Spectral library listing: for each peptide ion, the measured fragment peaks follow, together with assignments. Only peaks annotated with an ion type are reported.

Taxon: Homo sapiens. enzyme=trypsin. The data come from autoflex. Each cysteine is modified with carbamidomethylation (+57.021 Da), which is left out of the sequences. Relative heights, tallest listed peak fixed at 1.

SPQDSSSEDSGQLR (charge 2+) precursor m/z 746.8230
978.441 1.000 y9
1180.506 0.953 y11
737.828 0.497 precursor-18^2
703.316 0.444 y13^2
515.206 0.395 b5
891.423 0.373 y8
675.344 0.318 y6
654.786 0.300 y12^2
428.186 0.241 b4
645.786 0.227 y12-18^2
689.264 0.225 b7
738.306 0.221 precursor-17^2
1059.388 0.205 b11-18
487.214 0.194 a5
584.228 0.192 b6-18
804.374 0.177 y7
How sure: firm, 99%

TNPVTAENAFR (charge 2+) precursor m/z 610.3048
808.392 1.000 y7
1004.515 0.438 y9
707.346 0.410 y6
502.760 0.330 y9^2
907.461 0.215 y8
How sure: firm, 99%

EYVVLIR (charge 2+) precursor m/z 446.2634
500.353 1.000 y4
599.423 0.965 y5
401.284 0.487 y3
265.113 0.131 a2
293.112 0.115 b2
762.488 0.112 y6
384.261 0.095 y3-17
271.176 0.056 y2-17
288.202 0.033 y2
374.169 0.033 b3-18
How sure: firm, 99%